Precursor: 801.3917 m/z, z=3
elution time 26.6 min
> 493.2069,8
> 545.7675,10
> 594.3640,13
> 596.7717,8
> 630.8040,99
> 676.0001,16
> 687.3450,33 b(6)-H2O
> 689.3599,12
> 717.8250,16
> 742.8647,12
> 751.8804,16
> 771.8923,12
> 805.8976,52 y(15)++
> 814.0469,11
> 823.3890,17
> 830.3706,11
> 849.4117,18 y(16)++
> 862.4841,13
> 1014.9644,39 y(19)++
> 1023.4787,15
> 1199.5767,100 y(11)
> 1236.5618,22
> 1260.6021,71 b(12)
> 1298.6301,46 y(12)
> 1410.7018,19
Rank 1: LFISEDSPSQVGSESQDHLQAK
Probability: 90%
Other contenders: nothing close
PTMs: none
Formula: C102H160N28O39
Precursor mass error: +5.6 ppm
Intensity explained: 52%
Backbone bonds with an ion: 6 of 21
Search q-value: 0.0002
Precursor neutral mass: 2401.153 Da
Stretches of unproven order: L1-I3, S4-D6, P8-Q10, S13-K22

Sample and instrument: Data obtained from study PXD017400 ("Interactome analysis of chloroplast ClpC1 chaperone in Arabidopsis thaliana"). The sample material stems from Arabidopsis thaliana. Recorded for this sample: material: rosette leaf, StrepTactin affinity eluate. Cleaved with trypsin. Acquisition was done on Q Exactive.